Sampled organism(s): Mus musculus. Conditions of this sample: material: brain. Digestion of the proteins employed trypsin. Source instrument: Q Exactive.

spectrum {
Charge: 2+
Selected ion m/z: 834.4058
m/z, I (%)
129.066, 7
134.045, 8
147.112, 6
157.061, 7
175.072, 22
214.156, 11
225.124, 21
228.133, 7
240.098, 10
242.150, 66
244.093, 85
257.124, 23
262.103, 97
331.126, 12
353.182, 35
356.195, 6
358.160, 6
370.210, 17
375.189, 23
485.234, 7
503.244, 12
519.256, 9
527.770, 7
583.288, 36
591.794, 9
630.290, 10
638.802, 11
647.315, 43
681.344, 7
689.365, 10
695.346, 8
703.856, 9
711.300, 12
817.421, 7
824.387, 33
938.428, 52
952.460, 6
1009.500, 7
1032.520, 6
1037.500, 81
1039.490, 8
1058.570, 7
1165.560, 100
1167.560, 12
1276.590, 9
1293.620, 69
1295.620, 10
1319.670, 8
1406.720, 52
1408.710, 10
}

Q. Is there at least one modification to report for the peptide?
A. No, none.

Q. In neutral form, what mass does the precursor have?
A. 1666.797 Da; that is (m/z − 1.00728) times 2.

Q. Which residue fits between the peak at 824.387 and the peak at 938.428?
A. Taking the difference yields 114.041, in agreement with asparagine (N), residue mass 114.043.

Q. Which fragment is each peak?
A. y(1) +D = 134.05, y(3) +LQ = 375.19, y(4) +Q = 503.24, y(11) = 1319.67, b(2) +SS = 175.07, b(3) +S = 262.10, b(7) = 711.30, b(8) +L = 824.39, b(9) +N = 938.43, b(10) +V = 1037.50, b(10)^2 = 519.26, b(11) +Q = 1165.56, b(11)^2 = 583.29, b(12) +Q = 1293.62, b(12)^2 = 647.32, b(13) +L = 1406.72, b(13)^2 = 703.86, y(3)-NH3 = 358.16, y(4)-H2O = 485.23, b(2)-H2O = 157.06, b(3)-H2O = 244.09, b(4)-H2O = 331.13, b(12)-NH3 = 1276.59, b(12)-NH3^2 = 638.80, b(13)-NH3^2 = 695.35, QL-CO internal = 214.16, LN internal = 228.13, QL internal = 242.15, QQ internal = 257.12, VQQ internal = 356.20, QQL internal = 370.21

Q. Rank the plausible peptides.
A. SSSSPQHLNVQQLQD
Reliability: 99%

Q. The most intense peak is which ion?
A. What appears at m/z 1165.560 is b(11), namely the first 11 residues (SSSSPQHLNVQ), charge 1+.

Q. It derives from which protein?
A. Potassium voltage-gated channel subfamily B member 1 (Kcnb1, Q03717), residues 517 to 531.